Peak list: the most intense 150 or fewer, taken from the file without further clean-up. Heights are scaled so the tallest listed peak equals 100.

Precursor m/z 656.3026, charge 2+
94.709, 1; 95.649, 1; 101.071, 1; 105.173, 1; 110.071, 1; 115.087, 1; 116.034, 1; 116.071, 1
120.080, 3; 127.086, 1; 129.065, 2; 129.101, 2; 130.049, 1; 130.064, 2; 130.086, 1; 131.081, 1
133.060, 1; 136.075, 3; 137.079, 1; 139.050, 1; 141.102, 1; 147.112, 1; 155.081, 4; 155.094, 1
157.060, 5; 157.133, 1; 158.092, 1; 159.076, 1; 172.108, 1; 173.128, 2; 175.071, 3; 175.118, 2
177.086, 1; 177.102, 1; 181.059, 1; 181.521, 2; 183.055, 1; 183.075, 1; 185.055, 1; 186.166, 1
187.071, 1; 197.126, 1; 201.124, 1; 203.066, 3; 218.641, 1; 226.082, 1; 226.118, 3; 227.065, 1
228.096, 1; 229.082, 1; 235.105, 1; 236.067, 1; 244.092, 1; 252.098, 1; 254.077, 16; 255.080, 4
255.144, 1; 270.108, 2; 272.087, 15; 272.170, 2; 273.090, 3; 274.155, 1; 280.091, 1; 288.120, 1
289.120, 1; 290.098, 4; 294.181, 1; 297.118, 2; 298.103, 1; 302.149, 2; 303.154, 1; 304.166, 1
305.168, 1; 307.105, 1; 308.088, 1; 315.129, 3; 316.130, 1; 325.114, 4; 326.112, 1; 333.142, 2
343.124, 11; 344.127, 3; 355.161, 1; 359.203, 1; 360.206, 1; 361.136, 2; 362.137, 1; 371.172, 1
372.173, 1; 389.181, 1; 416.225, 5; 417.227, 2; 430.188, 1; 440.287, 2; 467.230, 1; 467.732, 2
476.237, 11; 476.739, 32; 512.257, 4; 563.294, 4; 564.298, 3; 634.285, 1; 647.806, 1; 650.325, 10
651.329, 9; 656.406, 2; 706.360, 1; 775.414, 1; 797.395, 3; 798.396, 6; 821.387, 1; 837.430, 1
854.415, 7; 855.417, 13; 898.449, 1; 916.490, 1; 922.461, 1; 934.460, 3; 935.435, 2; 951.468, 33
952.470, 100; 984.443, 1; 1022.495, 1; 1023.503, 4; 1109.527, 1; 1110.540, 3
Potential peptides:
1) N(deam)SSAPGFSFGSPR (confident, 98%)
Mods: deamidation on N1
Formula: C57H82N16O20
Error: +1.2 ppm
Bond coverage: 11 of 12
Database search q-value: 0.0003
From protein: NAD(P)-binding domain-containing protein (KIW84_075688, A0A9D4ZZT6)
Position in protein: 92-104
Protein's organism: Pisum sativum
Order not shown by the fragments: N1-S2
Fragment annotation: 120.080 -> imm F; 158.092 -> y1-NH3; 175.071 -> a2; 175.118 -> y1; 185.055 -> b2-H2O; 203.066 -> b2; 226.118 -> int(APG); 255.144 -> y2-NH3; 272.087 -> b3-H2O; 272.170 -> y2; 273.090 -> b3-H2O isotope; 290.098 -> b3; 302.149 -> int(PGF); 303.154 -> int(PGF) isotope; 333.142 -> a4; 343.124 -> b4-H2O; 344.127 -> b4-H2O isotope; 359.203 -> y3; 361.136 -> b4; 362.137 -> b4 isotope; 389.181 -> int(PGFS); 416.225 -> y4; 417.227 -> y4 isotope; 467.230 -> y9-H2O 2+; 476.237 -> y9 2+; 563.294 -> y5; 650.325 -> y6; 797.395 -> y7; 854.415 -> y8; 951.468 -> y9; 1022.495 -> y10; 1109.527 -> y11

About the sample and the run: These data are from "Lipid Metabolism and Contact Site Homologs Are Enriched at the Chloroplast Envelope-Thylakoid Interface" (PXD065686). Sampled organism(s): Lathyrus oleraceus. Sample details: material: chloroplast membrane fraction; extract: sucrose gradient membrane fraction, in-gel tryptic digest. For digestion, trypsin was used. Measured on Orbitrap Eclipse.